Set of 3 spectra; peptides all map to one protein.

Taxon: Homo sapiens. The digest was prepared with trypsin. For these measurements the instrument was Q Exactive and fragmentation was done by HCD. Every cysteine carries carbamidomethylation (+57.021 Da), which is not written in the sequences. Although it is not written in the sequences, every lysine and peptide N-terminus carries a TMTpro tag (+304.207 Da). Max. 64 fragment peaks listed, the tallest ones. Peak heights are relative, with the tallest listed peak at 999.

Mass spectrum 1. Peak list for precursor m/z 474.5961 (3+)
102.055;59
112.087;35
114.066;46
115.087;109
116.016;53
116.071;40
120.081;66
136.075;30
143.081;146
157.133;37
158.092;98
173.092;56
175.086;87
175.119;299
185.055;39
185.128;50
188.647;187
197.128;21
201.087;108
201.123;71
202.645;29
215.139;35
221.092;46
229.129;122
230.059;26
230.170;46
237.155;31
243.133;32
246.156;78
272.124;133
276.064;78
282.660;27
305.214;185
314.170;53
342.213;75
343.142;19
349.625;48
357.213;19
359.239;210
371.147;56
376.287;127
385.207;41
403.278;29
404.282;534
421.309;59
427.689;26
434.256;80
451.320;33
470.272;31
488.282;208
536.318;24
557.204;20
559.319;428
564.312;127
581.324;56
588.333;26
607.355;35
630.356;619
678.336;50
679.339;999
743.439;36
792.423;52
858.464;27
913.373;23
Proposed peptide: VCDIAAELAR, probability 0.99
Fragment matches: 679.339 is b(3), 630.356 is y(6), 404.282 is b(1), 559.319 is y(5), 175.119 is y(1), 359.239 is y(3), 488.282 is y(4), 305.214 is whole tag, 143.081 is int(AA), 272.124 is int(AAE), 564.312 is b(2), 376.287 is a(1), 229.129 is y(2)-NH3, 115.087 is int(AA-CO), 201.087 is int(AE), 158.092 is y(1)-NH3, 276.064 is int(CD), 246.156 is y(2), 342.213 is y(3)-NH3, 102.055 is E immonium, 173.092 is int(AE-CO), 314.170 is int(AEL), 792.423 is b(4), 185.128 is int(IA), 385.207 is int(IAAE), 157.133 is int(IA-CO), 743.439 is y(7), 215.139 is int(EL-CO), 112.087 is R-NH3 immonium, 243.133 is int(EL), 470.272 is y(4)-H2O, 858.464 is y(8), 536.318 is a(2)

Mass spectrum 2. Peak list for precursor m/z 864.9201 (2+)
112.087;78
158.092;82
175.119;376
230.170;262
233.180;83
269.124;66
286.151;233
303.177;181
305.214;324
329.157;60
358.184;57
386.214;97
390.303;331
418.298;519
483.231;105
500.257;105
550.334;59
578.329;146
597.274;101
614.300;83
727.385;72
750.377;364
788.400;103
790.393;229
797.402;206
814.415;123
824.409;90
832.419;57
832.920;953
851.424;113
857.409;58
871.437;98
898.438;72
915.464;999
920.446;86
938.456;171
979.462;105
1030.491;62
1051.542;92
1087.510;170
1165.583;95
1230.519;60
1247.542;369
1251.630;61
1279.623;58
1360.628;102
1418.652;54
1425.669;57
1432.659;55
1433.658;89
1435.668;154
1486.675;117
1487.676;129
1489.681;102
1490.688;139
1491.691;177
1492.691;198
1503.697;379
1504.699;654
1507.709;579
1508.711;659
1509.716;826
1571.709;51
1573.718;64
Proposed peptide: LCGDTSLNNM(ox)QR, probability 0.99
Fragment matches: 915.464 is y(8)-CH4SO, 832.920 is prec-CH4SO++, 418.298 is b(1), 175.119 is y(1), 1247.542 is y(11)-CH4SO, 750.377 is b(4), 390.303 is a(1), 305.214 is whole tag, 286.151 is y(2)-NH3, 303.177 is y(2), 938.456 is b(6), 1087.510 is y(10)-CH4SO, 578.329 is b(2), 814.415 is y(7)-CH4SO, 851.424 is b(5), 979.462 is y(8), 500.257 is y(4)-CH4SO, 386.214 is y(3)-CH4SO, 1165.583 is b(8), 1051.542 is b(7), 920.446 is b(6)-H2O, 614.300 is y(5)-CH4SO, 158.092 is y(1)-NH3, 112.087 is R-NH3 immonium, 727.385 is y(6)-CH4SO, 1030.491 is y(9)-CH4SO, 1251.630 is a(9), 550.334 is a(2), 1279.623 is b(9)

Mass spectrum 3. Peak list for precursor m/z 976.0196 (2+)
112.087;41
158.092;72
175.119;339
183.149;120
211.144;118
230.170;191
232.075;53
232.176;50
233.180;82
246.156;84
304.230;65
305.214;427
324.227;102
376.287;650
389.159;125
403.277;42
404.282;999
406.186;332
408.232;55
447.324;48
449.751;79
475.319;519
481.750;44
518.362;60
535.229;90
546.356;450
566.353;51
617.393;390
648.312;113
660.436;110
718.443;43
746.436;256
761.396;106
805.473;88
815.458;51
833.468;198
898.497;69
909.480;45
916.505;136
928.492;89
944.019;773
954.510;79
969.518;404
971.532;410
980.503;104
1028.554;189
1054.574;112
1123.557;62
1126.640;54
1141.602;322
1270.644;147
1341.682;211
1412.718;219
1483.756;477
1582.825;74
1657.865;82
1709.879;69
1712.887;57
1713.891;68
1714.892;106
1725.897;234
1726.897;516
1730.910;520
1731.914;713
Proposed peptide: VAAAESM(ox)PLLLECAR, probability 0.99
Fragment matches: 404.282 is b(1), 944.019 is prec-CH4SO++, 376.287 is a(1), 475.319 is b(2), 1483.756 is y(14)-CH4SO, 546.356 is b(3), 305.214 is whole tag, 971.532 is y(8), 617.393 is b(4), 175.119 is y(1), 406.186 is y(3), 1141.602 is y(10)-CH4SO, 746.436 is b(5), 1412.718 is y(13)-CH4SO, 1341.682 is y(12)-CH4SO, 833.468 is b(6), 1270.644 is y(11)-CH4SO, 916.505 is b(7)-CH4SO, 389.159 is y(3)-NH3, 183.149 is int(PL-CO), 211.144 is int(PL), 648.312 is y(5), 1054.574 is y(9)-CH4SO, 761.396 is y(6), 980.503 is b(7), 324.227 is int(PLL), 535.229 is y(4), 805.473 is a(6), 246.156 is y(2), 954.510 is y(8)-NH3, 158.092 is y(1)-NH3, 518.362 is a(3), 1126.640 is b(9)-CH4SO, 232.075 is int(CA), 815.458 is b(6)-H2O, 566.353 is int(PLLLE), 447.324 is a(2), 718.443 is a(5), 112.087 is R-NH3 immonium

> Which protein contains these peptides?
Importin-5 (IPO5, O00410).

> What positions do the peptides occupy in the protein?
VCDIAAELAR (109-118), LCGDTSLNNMQR (265-276), VAAAESMPLLLECAR (721-735).

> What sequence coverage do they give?
Sequence coverage is 3% (37 of 1097 residues).